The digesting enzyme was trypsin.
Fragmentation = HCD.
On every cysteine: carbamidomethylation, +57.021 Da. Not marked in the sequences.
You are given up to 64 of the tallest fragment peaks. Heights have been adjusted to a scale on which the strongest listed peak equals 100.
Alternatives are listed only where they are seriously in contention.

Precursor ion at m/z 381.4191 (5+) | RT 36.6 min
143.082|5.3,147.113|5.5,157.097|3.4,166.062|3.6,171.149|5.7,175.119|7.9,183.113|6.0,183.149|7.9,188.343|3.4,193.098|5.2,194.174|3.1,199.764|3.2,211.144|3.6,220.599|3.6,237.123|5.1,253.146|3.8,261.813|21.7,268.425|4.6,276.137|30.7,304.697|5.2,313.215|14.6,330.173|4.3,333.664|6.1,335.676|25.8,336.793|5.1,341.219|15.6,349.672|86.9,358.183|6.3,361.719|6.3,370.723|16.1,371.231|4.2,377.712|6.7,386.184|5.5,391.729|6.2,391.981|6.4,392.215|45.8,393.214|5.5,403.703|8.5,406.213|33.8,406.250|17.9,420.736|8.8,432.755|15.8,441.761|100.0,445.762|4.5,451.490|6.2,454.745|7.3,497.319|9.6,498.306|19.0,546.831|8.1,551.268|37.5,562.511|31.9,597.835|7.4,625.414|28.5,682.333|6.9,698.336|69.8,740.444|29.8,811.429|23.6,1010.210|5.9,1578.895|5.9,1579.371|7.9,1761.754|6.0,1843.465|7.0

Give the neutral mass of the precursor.
Neutral mass: 1902.059 Da; formula: (m/z − 1.00728) × 5.

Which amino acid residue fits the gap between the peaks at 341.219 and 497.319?
Between the peaks lies a gap of 156.100, matching arginine (R), for which the residue mass is 156.101.

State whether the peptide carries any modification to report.
No, none to report.

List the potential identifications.
RHEQFIPIAADKRPPK (99%)

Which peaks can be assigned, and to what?
- 143.082: internal AA
- 147.113: y(1)
- 183.149: internal IP-CO
- 211.144: internal IP
- 276.137: b(4)²⁺
- 304.697: y(5)-NH3²⁺
- 313.215: y(5)²⁺
- 341.219: y(3)
- 349.672: b(5)²⁺
- 361.719: y(6)-H2O²⁺
- 370.723: y(6)²⁺
- 406.213: b(6)²⁺
- 406.250: y(7)²⁺
- 432.755: y(8)-H2O²⁺
- 441.761: y(8)²⁺
- 454.745: b(7)²⁺
- 497.319: y(4)
- 498.306: y(9)²⁺
- 546.831: y(10)²⁺
- 551.268: b(4)
- 625.414: y(5)
- 698.336: b(5)
- 740.444: y(6)
- 811.429: b(6)

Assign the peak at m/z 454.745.
The ion b(7)²⁺ accounts for m/z 454.745: the first 7 residues (RHEQFIP), charge 2+.

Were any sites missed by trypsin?
2 skipped, after R1 and K12.

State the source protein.
Protein PRRC2C (PRRC2C, Q9Y520), residues 1393 to 1408.